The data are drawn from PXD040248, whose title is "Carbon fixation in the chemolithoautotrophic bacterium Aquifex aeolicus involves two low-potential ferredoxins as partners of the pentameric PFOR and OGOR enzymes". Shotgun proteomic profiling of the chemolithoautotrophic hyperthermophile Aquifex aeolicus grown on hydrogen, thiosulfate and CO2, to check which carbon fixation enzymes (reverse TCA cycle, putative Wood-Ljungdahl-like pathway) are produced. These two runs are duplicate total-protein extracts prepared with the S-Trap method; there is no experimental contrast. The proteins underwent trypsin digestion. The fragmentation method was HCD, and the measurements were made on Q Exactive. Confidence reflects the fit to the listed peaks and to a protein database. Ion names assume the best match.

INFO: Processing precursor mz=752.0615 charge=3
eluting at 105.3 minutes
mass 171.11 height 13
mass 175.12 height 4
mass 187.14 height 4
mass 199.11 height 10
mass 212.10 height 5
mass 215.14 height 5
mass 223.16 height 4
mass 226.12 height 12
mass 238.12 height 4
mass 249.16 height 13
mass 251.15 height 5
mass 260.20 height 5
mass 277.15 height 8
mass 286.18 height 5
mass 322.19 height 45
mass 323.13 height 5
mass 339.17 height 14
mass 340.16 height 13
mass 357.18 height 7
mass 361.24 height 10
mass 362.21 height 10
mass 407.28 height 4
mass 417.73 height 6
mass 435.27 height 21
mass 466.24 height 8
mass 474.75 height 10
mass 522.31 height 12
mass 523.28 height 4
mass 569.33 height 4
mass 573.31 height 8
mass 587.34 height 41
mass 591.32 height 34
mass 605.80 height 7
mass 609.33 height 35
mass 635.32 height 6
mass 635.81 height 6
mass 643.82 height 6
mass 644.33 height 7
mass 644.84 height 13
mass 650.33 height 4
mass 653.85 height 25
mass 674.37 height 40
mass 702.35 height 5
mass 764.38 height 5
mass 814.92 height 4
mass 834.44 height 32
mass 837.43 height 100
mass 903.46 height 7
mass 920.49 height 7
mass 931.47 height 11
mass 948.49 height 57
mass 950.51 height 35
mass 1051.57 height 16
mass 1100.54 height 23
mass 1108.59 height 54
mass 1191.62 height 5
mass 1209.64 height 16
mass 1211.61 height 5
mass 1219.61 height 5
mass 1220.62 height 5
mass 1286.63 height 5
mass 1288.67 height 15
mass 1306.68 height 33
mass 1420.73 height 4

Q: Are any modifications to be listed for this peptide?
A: None.

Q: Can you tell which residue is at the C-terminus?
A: K (lysine).

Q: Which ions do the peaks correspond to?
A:
m/z 260.20: y2
m/z 361.24: y3
m/z 587.34: y5
m/z 674.37: y6
m/z 837.43: y7
m/z 950.51: y8
m/z 1051.57: y9
m/z 1108.59: y10
m/z 1209.64: y11
m/z 1306.68: y12
m/z 653.85: y12^2
m/z 1420.73: y13
m/z 322.19: b3
m/z 435.27: b4
m/z 522.31: b5
m/z 609.33: b6
m/z 834.44: b8
m/z 417.73: b8^2
m/z 948.49: b9
m/z 474.75: b9^2
m/z 523.28: b10^2
m/z 569.33: y5-18
m/z 1191.62: y11-18
m/z 1288.67: y12-18
m/z 644.84: y12-18^2
m/z 702.35: y13-17^2
m/z 814.92: y15-17^2
m/z 591.32: b6-18
m/z 931.47: b9-17
m/z 466.24: b9-17^2
m/z 1286.63: b13-18
m/z 643.82: b13-18^2
m/z 644.33: b13-17^2
m/z 407.28: a4
m/z 920.49: a9
m/z 171.11: int. PT-28
m/z 187.14: int. TL-28
m/z 199.11: int. PT
m/z 212.10: int. NP
m/z 215.14: int. TL
m/z 223.16: int. LH-28
m/z 226.12: int. PQ
m/z 249.16: int. LY-28
m/z 251.15: int. LH
m/z 277.15: int. LY
m/z 340.16: int. PQN
m/z 357.18: int. PTGT

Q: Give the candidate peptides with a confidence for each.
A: ALHISSPQNPTGTLYSPETLK (secure, 99%)

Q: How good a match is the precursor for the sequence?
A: The mass error is -0.6 ppm, as the calculated m/z is 752.0620.

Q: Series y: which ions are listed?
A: y2, y3, y5, y6, y7, y8, y9, y10, y11, y12 and y13.

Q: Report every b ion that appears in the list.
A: b3, b4, b5, b6, b8, b9 and b10.

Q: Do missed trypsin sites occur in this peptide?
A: Missed sites: 0.